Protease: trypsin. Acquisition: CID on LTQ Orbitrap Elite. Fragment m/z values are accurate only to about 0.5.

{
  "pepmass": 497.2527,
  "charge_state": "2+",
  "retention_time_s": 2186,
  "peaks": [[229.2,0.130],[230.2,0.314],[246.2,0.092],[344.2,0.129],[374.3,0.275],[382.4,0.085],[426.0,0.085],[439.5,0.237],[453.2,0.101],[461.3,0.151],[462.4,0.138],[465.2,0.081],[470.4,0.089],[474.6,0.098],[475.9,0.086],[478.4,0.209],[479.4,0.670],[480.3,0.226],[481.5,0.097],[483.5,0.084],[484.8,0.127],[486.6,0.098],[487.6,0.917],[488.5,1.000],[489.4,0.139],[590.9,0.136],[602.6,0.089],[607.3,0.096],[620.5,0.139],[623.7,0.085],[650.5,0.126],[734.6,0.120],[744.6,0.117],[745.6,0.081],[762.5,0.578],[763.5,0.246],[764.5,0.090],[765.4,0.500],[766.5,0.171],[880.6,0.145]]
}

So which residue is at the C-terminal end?
Arginine, written R.

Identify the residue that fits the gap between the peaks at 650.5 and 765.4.
The spacing of 114.9 matches aspartate (D), whose residue mass is 115.0.

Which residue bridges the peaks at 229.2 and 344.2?
The interval measures 115.0 and matches aspartate (D), residue mass 115.0.

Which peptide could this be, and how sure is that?
IDDYIQAR (confidence 99%)

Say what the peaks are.
| m/z | ion |
|---|---|
| 229.2 | b2 |
| 246.2 | y2 |
| 344.2 | b3 |
| 374.3 | y3 |
| 470.4 | y4-NH3 |
| 479.4 | a4 |
| 488.5 | prec-H2O²⁺ |
| 620.5 | b5 |
| 650.5 | y5 |
| 765.4 | y6 |
| 766.5 | y6 M+1 |
| 880.6 | y7 |

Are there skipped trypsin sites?
None.

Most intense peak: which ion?
The peak at m/z 488.5 comes from prec-H2O²⁺, that is, the whole peptide after loss of water.

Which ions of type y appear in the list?
y2, y3, y5, y6 and y7.

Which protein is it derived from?
Glutamate 2,3-aminomutase (eam, Q185C5), residues 19 to 26.